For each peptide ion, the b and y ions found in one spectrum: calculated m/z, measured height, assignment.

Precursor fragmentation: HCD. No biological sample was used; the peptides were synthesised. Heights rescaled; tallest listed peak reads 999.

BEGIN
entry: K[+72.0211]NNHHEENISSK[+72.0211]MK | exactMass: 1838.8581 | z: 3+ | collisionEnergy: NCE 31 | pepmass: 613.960
"ProductMz","int","ion"
"703.327","999","b5"
"538.231","217","b8^2+"
"652.333","198","y5"
"147.113","95","y1"
"481.210","95","b7^2+"
"416.688","74","b6^2+"
"765.417","58","y6"
"594.773","52","b9^2+"
"565.301","49","y4"
"820.378","48","y13^2+"
"566.268","44","b4"
"879.460","43","y7"
"278.153","41","y2"
"1008.503","38","y8"
"638.289","35","b10^2+"
"637.806","32","y10^2+"
"315.166","32","b2"
"352.167","26","b5^2+"
"1137.546","24","y9"
"478.269","23","y3"
"1075.455","21","b8"
"1188.539","17","b9"
"832.370","13","b6"
"763.357","12","y12^2+"
"1274.604","8","y10"
"961.412","7","b7"
"847.384","7","b13^2+"
"1362.603","7","b11"
"326.670","6","y5^2+"
"569.276","3","y9^2+"
END

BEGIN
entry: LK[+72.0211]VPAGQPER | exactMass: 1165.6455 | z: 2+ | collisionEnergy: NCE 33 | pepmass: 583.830
"ProductMz","int","ion"
"754.384","999","y7"
"314.207","499","b2"
"853.453","315","y8"
"413.276","108","b3"
"377.696","76","y7^2+"
"175.119","59","y1"
"657.331","41","y6"
"586.294","40","y5"
"401.214","36","y3"
"427.230","16","y8^2+"
"1053.569","10","y9"
"529.273","4","y4"
END

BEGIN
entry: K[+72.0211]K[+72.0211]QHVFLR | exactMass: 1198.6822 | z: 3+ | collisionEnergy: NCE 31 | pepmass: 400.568
"ProductMz","int","ion"
"400.232","999","y6^2+"
"401.239","976","b2"
"435.271","523","y3"
"534.340","255","y4"
"175.119","254","y1"
"500.290","251","y7^2+"
"383.216","173","b5^2+"
"333.682","154","b4^2+"
"288.203","143","y2"
"666.357","140","b4"
"336.203","109","y5^2+"
"671.399","70","y5"
"529.298","64","b3"
"201.123","45","b2^2+"
"267.674","34","y4^2+"
"799.457","17","y6"
"456.751","4","b6^2+"
"765.425","4","b5"
"912.494","2","b6"
END

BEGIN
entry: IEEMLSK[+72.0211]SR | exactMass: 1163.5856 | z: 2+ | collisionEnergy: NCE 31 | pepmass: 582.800
"ProductMz","int","ion"
"922.466","999","y7"
"243.134","918","b2"
"175.119","904","y1"
"549.299","784","y4"
"372.177","653","b3"
"662.383","566","y5"
"1051.509","444","y8"
"793.424","329","y6"
"462.267","285","y3"
"262.151","259","y2"
"903.449","151","b7"
"503.217","67","b4"
"331.695","63","y5^2+"
END

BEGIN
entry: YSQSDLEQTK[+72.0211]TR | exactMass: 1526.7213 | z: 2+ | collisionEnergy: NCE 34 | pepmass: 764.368
"ProductMz","int","ion"
"1149.575","999","y9"
"834.432","646","y6"
"947.516","552","y7"
"705.389","505","y5"
"1062.543","476","y8"
"577.330","345","y4"
"276.167","159","y2"
"476.283","152","y3"
"1277.633","130","y10"
"175.119","129","y1"
"1364.665","111","y11"
"251.103","95","b2"
"581.220","41","b5"
"466.193","37","b4"
"379.161","30","b3"
"694.304","17","b6"
END

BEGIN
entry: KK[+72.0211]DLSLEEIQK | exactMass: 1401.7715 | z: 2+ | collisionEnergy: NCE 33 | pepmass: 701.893
"ProductMz","int","ion"
"1015.531","999","b8"
"1074.568","920","y9"
"1274.684","630","y10"
"1128.615","556","b9"
"275.171","495","y2"
"147.113","441","y1"
"886.488","429","b7"
"846.457","403","y7"
"329.218","377","b2"
"444.245","361","b3"
"388.255","322","y3"
"959.541","286","y8"
"757.445","282","b6"
"517.298","268","y4"
"1256.673","205","b10"
"759.425","198","y6"
"557.329","184","b4"
"646.341","180","y5"
"644.361","159","b5"
"443.748","92","b7^2+"
"508.269","63","b8^2+"
"637.846","50","y10^2+"
"628.840","15","b10^2+"
"379.226","11","b6^2+"
"564.811","10","b9^2+"
END

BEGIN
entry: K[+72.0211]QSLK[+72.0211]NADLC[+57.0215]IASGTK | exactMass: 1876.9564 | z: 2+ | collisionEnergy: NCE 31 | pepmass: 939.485
"ProductMz","int","ion"
"416.214","999","b3"
"329.182","943","b2"
"305.182","489","y3"
"392.214","483","y4"
"463.251","426","y5"
"1142.605","415","b9"
"147.113","256","y1"
"529.298","237","b4"
"576.335","157","y6"
"736.366","148","y7"
"839.427","127","y15^2+"
"1029.521","105","b8"
"248.160","92","y2"
"849.450","55","y8"
"1549.789","37","y14"
"482.742","18","y9^2+"
END

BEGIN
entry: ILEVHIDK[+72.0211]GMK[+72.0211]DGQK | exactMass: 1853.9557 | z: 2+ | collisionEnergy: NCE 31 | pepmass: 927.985
"ProductMz","int","ion"
"700.846","999","y11^2+"
"147.113","609","y1"
"356.218","525","b3"
"447.220","479","y4"
"227.175","457","b2"
"835.398","434","y7"
"1150.541","357","y9"
"750.380","353","y12^2+"
"705.429","259","b6"
"1035.514","257","y8"
"592.345","242","b5"
"332.193","225","y3"
"1263.625","193","y10"
"820.456","159","b7"
"871.443","155","y14^2+"
"814.901","154","y13^2+"
"455.286","141","b4"
"1628.795","110","y13"
"539.301","104","b9^2+"
"275.171","92","y2"
"1400.684","49","y11"
"1580.799","32","b13"
"1408.750","32","b11"
"1020.572","23","b8"
END

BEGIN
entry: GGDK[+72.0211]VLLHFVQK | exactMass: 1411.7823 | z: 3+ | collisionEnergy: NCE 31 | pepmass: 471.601
"ProductMz","int","ion"
"115.050","999","b2"
"147.113","895","y1"
"442.771","728","y7^2+"
"658.367","654","y5"
"492.305","638","y8^2+"
"386.229","597","y6^2+"
"329.687","589","y5^2+"
"592.364","483","y9^2+"
"649.877","464","y10^2+"
"771.451","406","y6"
"521.308","385","y4"
"374.240","318","y3"
"884.535","316","y7"
"275.171","267","y2"
"430.193","250","b4"
"230.077","218","b3"
"261.158","201","y4^2+"
"529.262","175","b5"
"642.346","168","b6"
"446.748","149","b8^2+"
"983.604","147","y8"
"678.388","75","y11^2+"
"138.089","52","y2^2+"
"892.489","48","b8"
"755.430","14","b7"
"1039.557","9","b9"
"321.676","9","b6^2+"
"1138.625","3","b10"
END

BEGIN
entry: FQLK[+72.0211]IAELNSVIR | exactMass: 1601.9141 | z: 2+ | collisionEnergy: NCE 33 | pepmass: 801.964
"ProductMz","int","ion"
"901.510","999","y8"
"1014.594","906","y9"
"276.134","652","b2"
"1327.794","494","y11"
"1214.710","471","y10"
"902.498","303","b7"
"1015.582","290","b8"
"389.218","237","b3"
"175.119","204","y1"
"830.473","189","y7"
"701.430","176","y6"
"589.334","112","b4"
"588.346","110","y5"
"702.419","47","b5"
"288.203","47","y2"
"474.303","43","y4"
"387.271","17","y3"
END

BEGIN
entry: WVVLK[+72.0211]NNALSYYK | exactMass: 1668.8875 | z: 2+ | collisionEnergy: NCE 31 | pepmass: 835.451
"ProductMz","int","ion"
"286.155","999","b2"
"972.479","447","y8"
"560.271","370","y4"
"385.223","368","b3"
"1285.679","332","y10"
"147.113","309","y1"
"1172.595","291","y9"
"310.176","247","y2"
"1384.747","246","y11"
"473.239","152","y3"
"858.436","115","y7"
"744.393","57","y6"
"673.356","55","y5"
"498.307","37","b4"
"1483.816","36","y12"
"643.343","23","y10^2+"
"1110.631","22","b9"
"926.509","9","b7"
"698.424","8","b5"
"762.398","8","b12^2+"
"586.801","6","y9^2+"
"812.466","4","b6"
"997.547","3","b8"
END

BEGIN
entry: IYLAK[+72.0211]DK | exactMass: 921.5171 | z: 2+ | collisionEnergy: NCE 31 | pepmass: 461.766
"ProductMz","int","ion"
"646.377","999","y5"
"462.256","902","y3"
"461.276","785","b4"
"809.440","466","y6"
"533.293","427","y4"
"277.155","326","b2"
"262.140","119","y2"
"147.113","118","y1"
"405.224","27","y6^2+"
"390.239","27","b3"
"323.692","17","y5^2+"
"267.150","4","y4^2+"
"388.713","4","b6^2+"
"331.200","3","b5^2+"
END

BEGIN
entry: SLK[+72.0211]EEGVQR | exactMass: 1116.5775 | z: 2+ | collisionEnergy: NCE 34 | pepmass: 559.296
"ProductMz","int","ion"
"717.353","999","y6"
"917.469","930","y7"
"588.310","569","y5"
"459.267","334","y4"
"175.119","333","y1"
"459.238","235","y7^2+"
"401.239","221","b3"
"201.123","155","b2"
"330.166","131","b5^2+"
"303.178","102","y2"
"402.246","56","y3"
"515.780","33","y8^2+"
"1030.553","10","y8"
END

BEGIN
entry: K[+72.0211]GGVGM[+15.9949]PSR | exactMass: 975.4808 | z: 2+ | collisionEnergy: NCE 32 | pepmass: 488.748
"ProductMz","int","ion"
"776.372","999","y8"
"315.166","916","b3"
"563.261","864","y5"
"359.204","799","y3"
"719.350","627","y7"
"258.145","554","b2"
"175.119","279","y1"
"662.329","194","y6"
"414.235","185","b4"
"506.239","94","y4"
"618.292","76","b6"
"471.256","74","b5"
"262.151","67","y2"
"360.179","13","y7^2+"
"802.376","11","b8"
"282.134","8","y5^2+"
"331.668","2","y6^2+"
END